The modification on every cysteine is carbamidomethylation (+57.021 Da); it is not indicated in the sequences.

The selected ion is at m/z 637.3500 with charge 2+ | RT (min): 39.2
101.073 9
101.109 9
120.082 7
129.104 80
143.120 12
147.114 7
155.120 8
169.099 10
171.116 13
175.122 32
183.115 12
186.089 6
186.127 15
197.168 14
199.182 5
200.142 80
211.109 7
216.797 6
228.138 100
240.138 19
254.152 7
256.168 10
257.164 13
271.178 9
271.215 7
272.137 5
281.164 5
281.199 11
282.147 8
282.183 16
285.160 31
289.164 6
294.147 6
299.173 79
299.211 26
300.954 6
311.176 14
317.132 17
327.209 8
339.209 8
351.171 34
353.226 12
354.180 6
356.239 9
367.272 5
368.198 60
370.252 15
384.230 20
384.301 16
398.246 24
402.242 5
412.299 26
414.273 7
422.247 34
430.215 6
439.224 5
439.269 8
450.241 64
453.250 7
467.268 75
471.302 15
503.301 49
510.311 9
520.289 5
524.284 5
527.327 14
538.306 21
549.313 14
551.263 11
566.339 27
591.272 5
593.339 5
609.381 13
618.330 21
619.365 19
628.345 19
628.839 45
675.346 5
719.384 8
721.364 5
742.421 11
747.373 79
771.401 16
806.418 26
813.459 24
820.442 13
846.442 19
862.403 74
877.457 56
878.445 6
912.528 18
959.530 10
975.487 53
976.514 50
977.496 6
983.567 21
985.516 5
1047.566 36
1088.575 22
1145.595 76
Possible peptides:
- KGLLDEDTLNR (99%)
Mods: none
Molecular formula: C53H92N16O20
Calculated mass: 1272.6674 Da
Intensity explained: 31%
Bonds covered: 9 of 10
From protein: DUF1846 domain-containing protein (BTBSAS_50129, A0A1D2LNM7)
Organism: Brochothrix thermosphacta
Peak labels: {"y6": 747.37, "y10": 1145.60, "y7": 862.40, "y8": 975.49, "y4": 503.30, "precursor-17(2+)": 628.84, "y1": 175.12, "b3": 299.21, "b4": 412.30, "y9": 1088.58, "y5": 618.33, "precursor-18(2+)": 628.35, "a4": 384.30, "b7": 771.40, "b3-17": 282.18, "b2": 186.13, "b5": 527.33, "b3-18": 281.20, "b2-17": 169.10, "a1": 101.11, "a3": 271.22, "y2": 289.16, "y2-17": 272.14}
Likely co-fragmented peptide: MGQLVGVEASER (2+, m/z 638.33): b3 317.13, b4 430.22, y8 846.44, y9 959.53

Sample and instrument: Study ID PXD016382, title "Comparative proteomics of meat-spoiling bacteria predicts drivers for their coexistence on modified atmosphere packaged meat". Enzyme: trypsin. Note that the data were acquired on Q Exactive HF-X with HCD fragmentation.